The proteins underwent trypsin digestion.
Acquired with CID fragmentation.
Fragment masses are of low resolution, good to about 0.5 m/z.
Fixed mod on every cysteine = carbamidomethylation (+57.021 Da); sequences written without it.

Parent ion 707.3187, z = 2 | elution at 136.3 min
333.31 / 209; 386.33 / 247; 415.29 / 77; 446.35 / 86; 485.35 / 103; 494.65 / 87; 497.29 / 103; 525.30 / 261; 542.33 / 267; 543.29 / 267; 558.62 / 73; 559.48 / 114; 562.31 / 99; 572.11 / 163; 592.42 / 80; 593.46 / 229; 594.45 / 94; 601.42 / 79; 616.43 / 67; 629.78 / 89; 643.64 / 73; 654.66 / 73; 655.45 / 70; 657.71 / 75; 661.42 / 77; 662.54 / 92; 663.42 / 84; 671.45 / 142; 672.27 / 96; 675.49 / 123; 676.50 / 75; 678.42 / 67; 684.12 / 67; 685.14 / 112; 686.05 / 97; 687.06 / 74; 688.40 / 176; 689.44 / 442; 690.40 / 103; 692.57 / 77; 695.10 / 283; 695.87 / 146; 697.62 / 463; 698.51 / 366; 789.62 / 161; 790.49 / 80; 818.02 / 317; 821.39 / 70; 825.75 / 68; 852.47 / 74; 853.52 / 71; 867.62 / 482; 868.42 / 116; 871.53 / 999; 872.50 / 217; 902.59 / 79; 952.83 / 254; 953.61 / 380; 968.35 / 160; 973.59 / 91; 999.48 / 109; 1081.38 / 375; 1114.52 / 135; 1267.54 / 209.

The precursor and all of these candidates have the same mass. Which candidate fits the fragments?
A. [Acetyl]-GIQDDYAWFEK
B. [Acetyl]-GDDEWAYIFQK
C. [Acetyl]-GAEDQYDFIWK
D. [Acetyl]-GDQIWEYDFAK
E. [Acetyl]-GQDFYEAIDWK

[Acetyl]-GAEDQYDFIWK, labeled C. The counts of b and y ions that match are 3 for A, 4 for B, 13 for C, 4 for D and 6 for E.

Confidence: 99%
Fragment assignments:
y2: 333.31
b4: 415.29
y3: 446.35
b5-H2O: 525.30
b5: 543.29
y4: 593.46
y4+i: 594.45
a6: 678.42
b6-H2O: 688.40
b7: 821.39
y6: 871.53
y6+i: 872.50
b8: 968.35
y7: 999.48
b9: 1081.38
y8: 1114.52
b10: 1267.54